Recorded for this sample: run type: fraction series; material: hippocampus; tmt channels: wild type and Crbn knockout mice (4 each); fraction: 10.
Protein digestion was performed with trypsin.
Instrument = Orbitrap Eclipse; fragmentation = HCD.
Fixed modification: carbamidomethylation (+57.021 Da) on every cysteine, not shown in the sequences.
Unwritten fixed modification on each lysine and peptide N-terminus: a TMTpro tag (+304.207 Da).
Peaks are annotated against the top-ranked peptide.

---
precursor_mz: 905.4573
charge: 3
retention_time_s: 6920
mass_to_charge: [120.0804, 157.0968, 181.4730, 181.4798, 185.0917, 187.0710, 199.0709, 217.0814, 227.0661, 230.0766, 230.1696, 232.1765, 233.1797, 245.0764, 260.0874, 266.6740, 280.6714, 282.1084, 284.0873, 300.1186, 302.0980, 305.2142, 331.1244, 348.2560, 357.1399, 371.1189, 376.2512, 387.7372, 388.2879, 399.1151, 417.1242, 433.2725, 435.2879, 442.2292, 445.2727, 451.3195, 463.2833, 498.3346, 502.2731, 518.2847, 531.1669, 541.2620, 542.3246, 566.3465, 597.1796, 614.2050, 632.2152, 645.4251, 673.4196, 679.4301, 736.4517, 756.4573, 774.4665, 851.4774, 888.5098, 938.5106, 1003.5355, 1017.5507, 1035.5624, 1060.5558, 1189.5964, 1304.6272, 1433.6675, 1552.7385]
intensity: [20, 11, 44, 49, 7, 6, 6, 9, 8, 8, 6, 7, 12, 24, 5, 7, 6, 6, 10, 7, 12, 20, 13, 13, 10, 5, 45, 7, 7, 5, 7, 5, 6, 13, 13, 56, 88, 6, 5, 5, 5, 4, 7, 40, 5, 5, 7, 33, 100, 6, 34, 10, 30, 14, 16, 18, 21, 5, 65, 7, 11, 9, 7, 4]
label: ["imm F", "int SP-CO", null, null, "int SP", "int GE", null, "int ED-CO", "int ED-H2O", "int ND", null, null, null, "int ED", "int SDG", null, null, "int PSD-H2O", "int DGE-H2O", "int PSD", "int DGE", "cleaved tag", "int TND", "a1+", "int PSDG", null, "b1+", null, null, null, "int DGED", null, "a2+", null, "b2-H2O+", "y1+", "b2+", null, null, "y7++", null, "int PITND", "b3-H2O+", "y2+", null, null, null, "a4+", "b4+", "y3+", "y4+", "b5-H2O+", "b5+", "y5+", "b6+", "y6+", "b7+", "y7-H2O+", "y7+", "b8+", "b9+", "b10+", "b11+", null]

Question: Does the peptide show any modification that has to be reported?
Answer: Modifications to report: none.

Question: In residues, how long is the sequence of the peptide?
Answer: Residue count: 20.

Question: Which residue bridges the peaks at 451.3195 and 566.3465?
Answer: Gap 115.0270: aspartate (D), residue mass 115.0269.

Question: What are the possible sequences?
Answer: ASPITNDGEDEFVPSDGLDK
P(correct): 99%

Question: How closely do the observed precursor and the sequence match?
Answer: Expected m/z 905.4599; deviation -2.9 ppm.

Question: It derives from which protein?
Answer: DNA topoisomerase 2-beta (TOP2B, Q02880, Homo sapiens), residues 1399 to 1418 (shared; other genes: 1).